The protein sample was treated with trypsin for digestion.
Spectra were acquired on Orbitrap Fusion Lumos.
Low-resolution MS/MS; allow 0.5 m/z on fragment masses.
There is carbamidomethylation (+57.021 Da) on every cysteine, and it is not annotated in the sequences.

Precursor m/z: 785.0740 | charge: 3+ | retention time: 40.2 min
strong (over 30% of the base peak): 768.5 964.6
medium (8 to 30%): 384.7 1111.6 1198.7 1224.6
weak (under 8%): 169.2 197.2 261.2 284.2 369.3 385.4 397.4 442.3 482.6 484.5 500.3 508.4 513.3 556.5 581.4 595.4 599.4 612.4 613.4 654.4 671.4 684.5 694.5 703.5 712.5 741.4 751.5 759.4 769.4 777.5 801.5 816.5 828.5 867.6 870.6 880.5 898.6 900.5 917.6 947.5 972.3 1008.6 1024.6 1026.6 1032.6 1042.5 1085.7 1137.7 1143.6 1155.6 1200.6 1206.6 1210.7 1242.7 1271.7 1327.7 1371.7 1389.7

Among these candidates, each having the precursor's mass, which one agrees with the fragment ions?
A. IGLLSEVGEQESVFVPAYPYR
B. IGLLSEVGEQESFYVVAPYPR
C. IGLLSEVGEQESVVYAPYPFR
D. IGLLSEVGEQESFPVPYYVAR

IGLLSEVGEQESFPVPYYVAR, listed as D. Matched fragment ions of the b and y series: 17 for A, 20 for B, 16 for C and 23 for D.

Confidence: 99%
Interpreted peaks:
b3 284.2
a4 369.3
y6++ 384.7
b4 397.4
b5 484.5
y4 508.4
b6-H2O 595.4
b6 613.4
y5-NH3 654.4
y5 671.4
a7 684.5
b7-H2O 694.5
b7 712.5
y6 768.5
y7 867.6
a9 870.6
b9-H2O 880.5
b9 898.6
y8-NH3 947.5
y8 964.6
b10-H2O 1008.6
b10 1026.6
y9 1111.6
b11-H2O 1137.7
b11 1155.6
y10 1198.7
b12-H2O 1224.6
b12 1242.7
y11 1327.7
b13-H2O 1371.7
b13 1389.7